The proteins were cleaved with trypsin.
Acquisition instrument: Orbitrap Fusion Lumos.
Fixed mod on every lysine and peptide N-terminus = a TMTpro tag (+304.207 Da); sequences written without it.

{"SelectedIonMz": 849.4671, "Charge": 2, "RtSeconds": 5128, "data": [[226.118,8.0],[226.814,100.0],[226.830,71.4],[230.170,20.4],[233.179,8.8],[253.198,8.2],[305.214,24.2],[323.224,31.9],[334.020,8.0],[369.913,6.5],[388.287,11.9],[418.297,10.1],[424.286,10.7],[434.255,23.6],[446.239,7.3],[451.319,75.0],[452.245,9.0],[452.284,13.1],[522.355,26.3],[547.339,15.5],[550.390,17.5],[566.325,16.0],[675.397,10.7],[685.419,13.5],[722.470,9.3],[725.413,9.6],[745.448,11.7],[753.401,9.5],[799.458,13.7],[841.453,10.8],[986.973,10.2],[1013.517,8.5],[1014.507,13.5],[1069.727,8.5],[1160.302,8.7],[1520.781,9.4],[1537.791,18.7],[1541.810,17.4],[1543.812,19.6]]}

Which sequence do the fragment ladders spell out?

Precursor neutral mass is 1696.920 Da (m/z 849.4671, charge state 2+).

The y ladder begins at 19.018 (water plus a proton) and is read from the C-terminus:
y1 451.319: +432.301 = K(+304.21)
y2 522.355: +71.036 = A
y3 685.419: +163.064 = Y
y4 799.458: +114.039 = N
The last y ion falls 898.47 short of MH+, which corresponds to unidentified residues

The b series goes from the N-terminus, and its starting value is a proton (1.007):
b1 452.284: +451.277 = F with the terminal +304.21
b2 566.325: +114.041 = N
b(n) 1013.517: +447.192 = unidentified residues
Spacing between the final b ion and MH+ minus water: 666.40 = unidentified residues

Across the two ladders, b 566.325 to the complement of y 799.458: 333.15 = a mass that would fit F + W

The steps fix FN[gap 333.15]NYAK, where a mass stands for residues that they leave open.

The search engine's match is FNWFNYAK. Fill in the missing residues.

Gap 333.15 -> WF (333.148)
Whole peptide: calculated 1696.922 Da, measured 1696.920.

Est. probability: 99%
Ions assigned:
whole tag 305.214
a1 424.286
y1 451.319
b1 452.284
y2 522.355
b2 566.325
y3 685.419
y4 799.458
b5 1013.517